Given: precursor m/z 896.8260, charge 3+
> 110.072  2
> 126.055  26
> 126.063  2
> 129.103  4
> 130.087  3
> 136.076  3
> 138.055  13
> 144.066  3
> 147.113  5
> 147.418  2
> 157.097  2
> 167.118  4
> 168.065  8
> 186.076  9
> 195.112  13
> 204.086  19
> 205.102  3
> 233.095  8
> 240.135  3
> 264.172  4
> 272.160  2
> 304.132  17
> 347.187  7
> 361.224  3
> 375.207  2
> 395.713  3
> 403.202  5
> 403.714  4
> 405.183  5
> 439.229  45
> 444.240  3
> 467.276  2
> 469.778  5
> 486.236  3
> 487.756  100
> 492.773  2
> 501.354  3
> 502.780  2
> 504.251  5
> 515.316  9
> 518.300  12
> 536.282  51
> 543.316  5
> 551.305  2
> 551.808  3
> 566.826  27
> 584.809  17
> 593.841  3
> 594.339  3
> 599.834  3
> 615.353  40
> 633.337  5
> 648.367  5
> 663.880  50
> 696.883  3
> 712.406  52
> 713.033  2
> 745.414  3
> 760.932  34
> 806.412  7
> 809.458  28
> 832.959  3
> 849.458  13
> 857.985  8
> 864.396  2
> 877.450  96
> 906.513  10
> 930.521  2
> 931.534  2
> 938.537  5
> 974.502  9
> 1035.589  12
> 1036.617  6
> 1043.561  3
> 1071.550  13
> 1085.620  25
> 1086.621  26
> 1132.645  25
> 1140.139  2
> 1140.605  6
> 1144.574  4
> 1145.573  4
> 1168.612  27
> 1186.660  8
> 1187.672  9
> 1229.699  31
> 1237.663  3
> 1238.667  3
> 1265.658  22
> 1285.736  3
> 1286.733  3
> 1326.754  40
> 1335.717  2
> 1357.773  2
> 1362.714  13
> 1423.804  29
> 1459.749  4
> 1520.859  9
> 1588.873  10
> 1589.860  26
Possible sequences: {"[+42.0106]-AAPEPARAAPPPPPPPPPPPGADRVVK": "99%"}
Chemical formula: C124H194N34O33
Calculated mass: 2687.4548 Da
Share of listed intensity explained: 72%
Source protein: Serine/threonine-protein phosphatase 2B catalytic subunit beta isoform (PPP3CB, P16298)
Location: 2-28
Taxon: Homo sapiens
Precursor neutral mass: 2687.456 Da
What each peak is: y1-H2O = 129.103 | y1-NH3 = 130.087 | y1 = 147.113 | a2 = 157.097 | internal PP-CO = 167.118 | internal PP = 195.112 | internal AAP = 240.135 | b8^2 = 403.714 | b9^2 = 439.229 | internal PARAA = 467.276 | y9^2 = 469.778 | b10^2 = 487.756 | y4 = 501.354 | y10^2 = 518.300 | b11^2 = 536.282 | y11^2 = 566.826 | b12^2 = 584.809 | y12^2 = 615.353 | b13^2 = 633.337 | y13^2 = 663.880 | y14^2 = 712.406 | y15^2 = 760.932 | b8 = 806.412 | y16^2 = 809.458 | a9 = 849.458 | y17^2 = 857.985 | b9 = 877.450 | y18^2 = 906.513 | y9 = 938.537 | b10 = 974.502 | y10 = 1035.589 | a11 = 1043.561 | b11 = 1071.550 | y11 = 1132.645 | b12 = 1168.612 | y12 = 1229.699 | a13 = 1237.663 | a13+i = 1238.667 | b13 = 1265.658 | y13 = 1326.754 | b14 = 1362.714 | y14 = 1423.804 | y15 = 1520.859

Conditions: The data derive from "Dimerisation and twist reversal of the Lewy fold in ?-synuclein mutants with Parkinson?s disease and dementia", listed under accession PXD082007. The specimen is from Homo sapiens. Sarkosyl-insoluble pellets dissolved in hexafluoroisopropanol, dried, reduced/alkylated in urea, digested with Lys-C then trypsin, desalted on C18/Poros R3 stage tips; label-free LC-MS/MS on Q Exactive Plus Orbitrap. Conditions of this sample: material: brain; extract: sarkosyl-insoluble fraction; clinical group: Parkinson's disease; method: label-free LC-MS/MS, Q Exactive Plus. The proteins had been digested by trypsin. Fragmentation | HCD.